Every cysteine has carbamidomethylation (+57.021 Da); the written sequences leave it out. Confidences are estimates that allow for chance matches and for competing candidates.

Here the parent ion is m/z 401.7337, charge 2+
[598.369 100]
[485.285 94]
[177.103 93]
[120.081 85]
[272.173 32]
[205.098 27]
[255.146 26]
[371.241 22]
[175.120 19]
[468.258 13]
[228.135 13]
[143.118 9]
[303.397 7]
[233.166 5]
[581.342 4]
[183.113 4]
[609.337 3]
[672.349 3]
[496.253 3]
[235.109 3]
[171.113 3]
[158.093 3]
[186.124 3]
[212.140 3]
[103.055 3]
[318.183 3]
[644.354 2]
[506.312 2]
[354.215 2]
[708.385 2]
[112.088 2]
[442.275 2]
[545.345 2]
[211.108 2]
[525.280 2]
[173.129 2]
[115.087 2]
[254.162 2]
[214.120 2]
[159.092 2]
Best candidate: GFLNVPR
Match probability: 99%
Next best: none found
Elemental formula: C37H59N11O9; Mass error: +3.9 ppm; Intensity explained: 89%; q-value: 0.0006; Specificity: one end was not made by the enzyme
Ion assignments:
112.088  Imm-R-NH3
120.081  Imm-F
158.093  y1-NH3
175.120  y1
177.103  a2
186.124  internal-NV-CO
205.098  b2
214.120  internal-NV
228.135  internal-LN
254.162  y2-H2O
255.146  y2-NH3
272.173  y2
318.183  b3
354.215  y3-NH3
371.241  y3
468.258  y4-NH3
485.285  y4
581.342  y5-NH3
598.369  y5

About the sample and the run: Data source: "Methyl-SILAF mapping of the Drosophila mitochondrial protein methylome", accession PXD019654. Origin (species): Drosophila melanogaster. enzyme=trypsin. The method of fragmentation was HCD.